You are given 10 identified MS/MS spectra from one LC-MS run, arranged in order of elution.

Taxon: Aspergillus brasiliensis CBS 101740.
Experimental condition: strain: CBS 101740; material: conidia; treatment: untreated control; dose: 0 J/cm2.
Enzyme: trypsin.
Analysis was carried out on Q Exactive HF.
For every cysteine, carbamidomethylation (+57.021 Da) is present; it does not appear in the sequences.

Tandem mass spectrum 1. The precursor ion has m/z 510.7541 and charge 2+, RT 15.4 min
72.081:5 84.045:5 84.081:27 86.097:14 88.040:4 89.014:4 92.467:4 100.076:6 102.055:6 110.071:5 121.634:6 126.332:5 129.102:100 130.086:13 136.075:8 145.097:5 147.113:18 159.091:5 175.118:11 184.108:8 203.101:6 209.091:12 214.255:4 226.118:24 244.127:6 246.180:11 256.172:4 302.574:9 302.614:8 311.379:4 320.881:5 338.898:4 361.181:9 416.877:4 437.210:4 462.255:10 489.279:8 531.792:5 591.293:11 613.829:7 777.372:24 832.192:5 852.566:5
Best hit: DKWESEVK (99%)
Modified residues: none
Monoisotopic mass: 1019.4924 Da
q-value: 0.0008
Annotation:
72.081,Imm-V
84.045,Imm-E-H2O
84.081,Imm-K-NH3
88.040,a1
102.055,Imm-E
129.102,y1-H2O
130.086,y1-NH3
147.113,y1
159.091,Imm-W
226.118,b2-H2O
244.127,b2
246.180,y2
462.255,y4
591.293,y5
777.372,y6

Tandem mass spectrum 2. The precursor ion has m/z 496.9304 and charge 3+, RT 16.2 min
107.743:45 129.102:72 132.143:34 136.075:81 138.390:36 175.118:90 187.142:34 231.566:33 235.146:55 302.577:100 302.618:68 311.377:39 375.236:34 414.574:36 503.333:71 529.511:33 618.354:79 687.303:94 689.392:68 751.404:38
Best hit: ARSDQELADKLSR (99%)
Modified residues: none
Monoisotopic mass: 1487.7692 Da
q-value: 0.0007
Annotation:
175.118,y1
375.236,y3
503.333,y4
618.354,y5
687.303,b6
689.392,y6

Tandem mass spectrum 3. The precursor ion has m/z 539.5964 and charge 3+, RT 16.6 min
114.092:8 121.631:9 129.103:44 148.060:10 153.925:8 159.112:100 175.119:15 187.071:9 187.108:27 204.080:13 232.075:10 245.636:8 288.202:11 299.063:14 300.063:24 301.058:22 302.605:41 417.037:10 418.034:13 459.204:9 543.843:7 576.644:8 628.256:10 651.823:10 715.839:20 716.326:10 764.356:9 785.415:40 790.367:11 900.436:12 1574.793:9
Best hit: SVESGEKDPIRSPSE (90%)
Modified residues: none
Monoisotopic mass: 1615.7689 Da
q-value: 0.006
Annotation:
148.060,y1
159.112,a2
187.108,b2
715.839,y13^2+
785.415,y7
900.436,y8

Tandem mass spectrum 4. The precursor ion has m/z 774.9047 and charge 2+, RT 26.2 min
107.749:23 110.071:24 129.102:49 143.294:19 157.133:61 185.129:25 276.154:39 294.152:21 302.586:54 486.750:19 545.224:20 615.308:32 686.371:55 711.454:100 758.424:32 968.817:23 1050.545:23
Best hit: AIEANNIHPVVDEK (90%)
Modified residues: none
Monoisotopic mass: 1547.7944 Da
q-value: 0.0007
Annotation:
110.071,Imm-H
129.102,y1-H2O
157.133,a2
185.129,b2
276.154,y2
686.371,y6
1050.545,y9

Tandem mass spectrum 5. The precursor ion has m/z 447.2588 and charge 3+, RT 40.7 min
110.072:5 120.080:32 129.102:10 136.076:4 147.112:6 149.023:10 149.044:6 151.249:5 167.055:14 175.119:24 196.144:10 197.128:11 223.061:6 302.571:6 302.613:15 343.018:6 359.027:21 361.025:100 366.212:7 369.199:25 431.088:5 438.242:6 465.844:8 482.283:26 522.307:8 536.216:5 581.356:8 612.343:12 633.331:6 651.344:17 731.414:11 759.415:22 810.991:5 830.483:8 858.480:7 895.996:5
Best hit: ADRLVGFVLGHR (90%)
Modified residues: none
Monoisotopic mass: 1338.7521 Da
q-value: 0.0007
Annotation:
110.072,Imm-H
120.080,Imm-F
175.119,y1
369.199,y3
438.242,b4-H2O
482.283,y4
581.356,y5
612.343,b6
731.414,a7
759.415,b7
830.483,a8
858.480,b8

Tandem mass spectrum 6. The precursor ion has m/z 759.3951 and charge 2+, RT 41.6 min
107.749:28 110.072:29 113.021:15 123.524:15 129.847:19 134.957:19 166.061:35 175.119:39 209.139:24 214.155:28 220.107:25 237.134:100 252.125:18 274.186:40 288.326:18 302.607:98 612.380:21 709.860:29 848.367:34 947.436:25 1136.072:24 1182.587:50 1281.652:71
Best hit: VHVGDGFQFLKDR (90%)
Modified residues: none
Monoisotopic mass: 1516.7787 Da
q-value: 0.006
Annotation:
110.072,Imm-H
175.119,y1
209.139,a2
237.134,b2
709.860,y12^2+
1182.587,y10
1281.652,y11

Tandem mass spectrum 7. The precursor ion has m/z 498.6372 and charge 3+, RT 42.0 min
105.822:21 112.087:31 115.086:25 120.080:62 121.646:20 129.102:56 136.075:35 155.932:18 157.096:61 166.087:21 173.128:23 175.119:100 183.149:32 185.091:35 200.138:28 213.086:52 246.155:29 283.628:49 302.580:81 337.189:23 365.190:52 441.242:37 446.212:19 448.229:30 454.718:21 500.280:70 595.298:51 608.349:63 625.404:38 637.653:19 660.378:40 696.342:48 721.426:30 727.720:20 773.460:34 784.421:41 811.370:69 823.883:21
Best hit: NIHPVVIISAFKR (90%)
Modified residues: none
Monoisotopic mass: 1492.8878 Da
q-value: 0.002
Annotation:
112.087,Imm-R-NH3
120.080,Imm-F
175.119,y1
200.138,a2
365.190,b3
608.349,y5
660.378,b6
721.426,y6
773.460,b7

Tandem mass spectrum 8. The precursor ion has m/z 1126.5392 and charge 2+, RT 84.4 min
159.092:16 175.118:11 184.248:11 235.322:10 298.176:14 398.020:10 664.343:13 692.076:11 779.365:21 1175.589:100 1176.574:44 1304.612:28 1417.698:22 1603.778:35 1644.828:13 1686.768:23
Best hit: TTLWM[+15.9949]GELEPWIDENFVR (90%)
Modified residues: oxidation on M5
Monoisotopic mass: 2251.0620 Da
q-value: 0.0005
Annotation:
159.092,Imm-W
175.118,y1
298.176,b3-H2O
664.343,y5
779.365,y6
1175.589,y9
1304.612,y10
1417.698,y11
1603.778,y13

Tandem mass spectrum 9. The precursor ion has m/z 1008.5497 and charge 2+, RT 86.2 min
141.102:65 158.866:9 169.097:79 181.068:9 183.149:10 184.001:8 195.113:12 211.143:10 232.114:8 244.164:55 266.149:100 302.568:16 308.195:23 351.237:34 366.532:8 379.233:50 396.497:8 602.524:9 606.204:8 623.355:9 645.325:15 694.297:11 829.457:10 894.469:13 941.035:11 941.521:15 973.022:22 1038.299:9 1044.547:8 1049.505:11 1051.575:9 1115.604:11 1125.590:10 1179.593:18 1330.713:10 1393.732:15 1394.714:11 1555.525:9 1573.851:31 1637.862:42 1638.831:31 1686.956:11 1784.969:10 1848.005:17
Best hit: APPLPFTIADVYLM[+15.9949]NIPK (90%)
Modified residues: oxidation on M14
Monoisotopic mass: 2015.0802 Da
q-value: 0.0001
Annotation:
141.102,a2
169.097,b2
183.149,internal PL-CO
195.113,internal PP
211.143,internal PL
244.164,y2
266.149,b3
308.195,internal PPL
351.237,a4
379.233,b4
623.355,b6
645.325,internal PFTIAD
894.469,y7
973.022,y17^2+
1115.604,y10-CH4SO
1179.593,y10
1393.732,y12
1573.851,y14-CH4SO
1637.862,y14
1848.005,y16

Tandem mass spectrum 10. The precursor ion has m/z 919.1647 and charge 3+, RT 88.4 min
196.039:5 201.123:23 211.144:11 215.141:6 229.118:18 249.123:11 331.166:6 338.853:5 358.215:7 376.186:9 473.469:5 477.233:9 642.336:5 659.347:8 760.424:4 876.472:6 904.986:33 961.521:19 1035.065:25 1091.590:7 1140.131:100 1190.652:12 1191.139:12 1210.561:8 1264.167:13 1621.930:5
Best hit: DIFTPLFLGAQLLVPAREDIQNER (90%)
Modified residues: none
Monoisotopic mass: 2754.4705 Da
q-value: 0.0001
Annotation:
201.123,a2
211.144,internal PL
229.118,b2
249.123,internal FT
376.186,b3
477.233,b4
659.347,y5
876.472,y15^2+
904.986,y16^2+
961.521,y17^2+
1035.065,y18^2+
1091.590,y19^2+
1140.131,y20^2+
1190.652,y21^2+
1210.561,y10-NH3
1264.167,y22^2+